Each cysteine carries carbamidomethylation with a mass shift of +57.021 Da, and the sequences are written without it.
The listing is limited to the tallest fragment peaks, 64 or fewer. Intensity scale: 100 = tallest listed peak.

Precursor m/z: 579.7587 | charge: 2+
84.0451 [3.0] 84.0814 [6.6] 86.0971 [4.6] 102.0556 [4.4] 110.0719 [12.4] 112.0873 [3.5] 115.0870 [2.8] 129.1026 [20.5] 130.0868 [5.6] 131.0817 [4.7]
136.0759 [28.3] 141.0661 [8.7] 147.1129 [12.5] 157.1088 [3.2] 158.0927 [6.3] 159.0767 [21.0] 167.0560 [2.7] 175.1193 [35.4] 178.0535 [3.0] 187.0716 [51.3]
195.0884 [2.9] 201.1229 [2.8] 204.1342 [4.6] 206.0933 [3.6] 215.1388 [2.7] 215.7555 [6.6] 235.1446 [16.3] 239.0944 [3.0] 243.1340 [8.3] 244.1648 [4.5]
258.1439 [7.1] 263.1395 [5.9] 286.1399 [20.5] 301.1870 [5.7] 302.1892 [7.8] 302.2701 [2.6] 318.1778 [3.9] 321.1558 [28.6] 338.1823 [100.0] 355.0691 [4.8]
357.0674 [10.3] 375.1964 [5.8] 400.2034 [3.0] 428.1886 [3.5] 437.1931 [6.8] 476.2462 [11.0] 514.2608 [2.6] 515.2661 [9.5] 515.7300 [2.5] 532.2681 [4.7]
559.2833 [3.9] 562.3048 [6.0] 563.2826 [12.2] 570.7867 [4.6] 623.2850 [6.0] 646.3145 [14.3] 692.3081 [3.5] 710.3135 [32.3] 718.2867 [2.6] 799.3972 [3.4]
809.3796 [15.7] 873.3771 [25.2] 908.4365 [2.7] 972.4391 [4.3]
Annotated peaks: y1 at 147.11 | y2 at 204.13 | y4 at 318.18 | y5 at 375.20 | y6 at 476.25 | y7 at 623.29 | y8 at 710.31 | y9 at 873.38 | y9²⁺ at 437.19 | y10 at 972.44 | b2 at 187.07 | b3 at 286.14 | y1-H2O at 129.10 | y1-NH3 at 130.09 | y7-CH4SO at 559.28 | y8-CH4SO at 646.31 | y8-H2O at 692.31 | y9-CH4SO at 809.38 | y9-H2O²⁺ at 428.19 | a2 at 159.08 | a3 at 258.14 | imm E-H2O at 84.05 | imm K-NH3 at 84.08 | imm E at 102.06 | imm Y at 136.08
Leading candidate: GEVYSM(ox)TGGGGK
Estimated confidence: 99%
Alternative assignments: nothing close
Molecular formula: C47H75N13O19S | Calculated monoisotopic mass: 1157.5023 Da | Precursor mass error: +0.5 ppm | Protein match: RRM domain-containing protein (Esi_0003_0226, D7FW49) | Location: 219-230 | Taxon: Ectocarpus siliculosus | Measured neutral mass: 1157.503 Da

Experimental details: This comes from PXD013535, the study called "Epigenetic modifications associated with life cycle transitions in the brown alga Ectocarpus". Biological source: Ectocarpus siliculosus. Sample conditions: strain: Ec32; material: histones from isolated nuclei; extract: acid-extracted histones, SDS-PAGE gel band, protease digest. Proteins were subjected to digestion with trypsin. Instrument and fragmentation method: Q Exactive HF-X, HCD.